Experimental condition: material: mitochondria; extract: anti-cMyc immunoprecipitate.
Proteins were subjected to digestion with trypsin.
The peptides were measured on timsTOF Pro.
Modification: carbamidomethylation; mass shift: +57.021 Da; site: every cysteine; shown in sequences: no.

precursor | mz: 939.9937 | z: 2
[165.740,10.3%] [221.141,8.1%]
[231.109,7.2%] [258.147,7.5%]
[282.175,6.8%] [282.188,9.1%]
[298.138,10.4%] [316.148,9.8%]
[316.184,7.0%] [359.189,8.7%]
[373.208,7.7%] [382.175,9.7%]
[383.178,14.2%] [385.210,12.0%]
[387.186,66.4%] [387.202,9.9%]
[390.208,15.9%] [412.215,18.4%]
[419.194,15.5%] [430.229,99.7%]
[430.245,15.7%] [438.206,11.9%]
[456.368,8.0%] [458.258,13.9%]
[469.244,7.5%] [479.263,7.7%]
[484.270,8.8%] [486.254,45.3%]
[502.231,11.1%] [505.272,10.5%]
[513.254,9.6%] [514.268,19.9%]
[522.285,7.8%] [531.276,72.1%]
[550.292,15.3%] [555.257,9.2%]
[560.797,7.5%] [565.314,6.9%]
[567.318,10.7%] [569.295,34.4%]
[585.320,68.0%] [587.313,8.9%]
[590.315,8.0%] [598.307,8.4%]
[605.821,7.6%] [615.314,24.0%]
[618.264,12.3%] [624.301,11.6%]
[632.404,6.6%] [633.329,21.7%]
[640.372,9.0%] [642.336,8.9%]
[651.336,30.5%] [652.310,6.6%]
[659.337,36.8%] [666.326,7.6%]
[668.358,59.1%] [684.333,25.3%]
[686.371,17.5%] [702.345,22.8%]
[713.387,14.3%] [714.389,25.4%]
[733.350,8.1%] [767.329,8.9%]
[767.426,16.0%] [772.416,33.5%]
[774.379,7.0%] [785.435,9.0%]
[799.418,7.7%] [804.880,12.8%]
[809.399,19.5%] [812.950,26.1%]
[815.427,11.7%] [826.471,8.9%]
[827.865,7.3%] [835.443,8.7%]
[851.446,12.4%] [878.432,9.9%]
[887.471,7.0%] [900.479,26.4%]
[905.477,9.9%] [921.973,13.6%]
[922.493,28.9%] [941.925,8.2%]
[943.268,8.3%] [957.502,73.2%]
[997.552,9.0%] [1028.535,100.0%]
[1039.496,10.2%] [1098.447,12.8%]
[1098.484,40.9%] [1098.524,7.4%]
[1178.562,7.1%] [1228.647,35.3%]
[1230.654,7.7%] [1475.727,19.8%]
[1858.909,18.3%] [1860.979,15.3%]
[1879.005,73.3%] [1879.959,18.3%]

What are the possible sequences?
LSTTFTSLAGQLQTPEGK (prob. 0.99)

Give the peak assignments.
316.148 [y3-17], 373.208 [TSLA internal], 385.210 [b4-18], 412.215 [y4-18], 430.229 [y4], 479.263 [y9(2+)], 531.276 [y5], 550.292 [b5], 605.821 [y12-18(2+)], 633.329 [b6-18], 651.336 [b6], 659.337 [y6], 772.416 [y7], 851.446 [b8], 900.479 [y8], 922.493 [b9], 957.502 [y9], 1028.535 [y10], 1228.647 [y12]

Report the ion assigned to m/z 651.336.
m/z 651.336 is b6: the first 6 residues (LSTTFT), charge 1+.

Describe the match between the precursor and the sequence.
Error in ppm: -0.3 (calculated m/z 939.9940).